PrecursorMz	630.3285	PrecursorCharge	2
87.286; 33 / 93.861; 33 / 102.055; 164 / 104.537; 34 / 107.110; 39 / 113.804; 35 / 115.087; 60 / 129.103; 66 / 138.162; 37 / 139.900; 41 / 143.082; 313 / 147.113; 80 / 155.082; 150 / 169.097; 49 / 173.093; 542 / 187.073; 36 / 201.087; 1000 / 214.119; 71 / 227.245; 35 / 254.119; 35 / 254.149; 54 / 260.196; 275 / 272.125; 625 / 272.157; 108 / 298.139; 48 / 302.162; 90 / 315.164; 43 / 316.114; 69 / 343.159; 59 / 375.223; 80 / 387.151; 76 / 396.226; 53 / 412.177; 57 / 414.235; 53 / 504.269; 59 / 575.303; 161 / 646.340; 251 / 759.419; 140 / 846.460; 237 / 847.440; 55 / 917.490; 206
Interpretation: AEAAASLAAEDLK (firm, 99%)
Modified residues: none; Intensity explained: 81%; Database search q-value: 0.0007; Order not shown by the fragments: A1-E2
Labelled peaks:
147.113 y1 +K
260.196 y2 +L
375.223 y3 +D
504.269 y4 +E
575.303 y5 +A
646.340 y6 +A
759.419 y7 +L
846.460 y8 +S
917.490 y9 +A
201.087 b2 +AE
272.125 b3 +A
343.159 b4 +A
129.103 y1-H2O
315.164 y6-NH3++
173.093 a2
115.087 internal AA-CO
143.082 internal AA
214.119 internal AAA
316.114 internal AED
387.151 internal AAED
102.055 E immonium

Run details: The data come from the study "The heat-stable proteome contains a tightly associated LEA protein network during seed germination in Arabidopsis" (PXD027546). Source organism: Arabidopsis thaliana. Peptides were generated by digestion with trypsin. Instrument used: Q Exactive HF. Fragmentation used: HCD.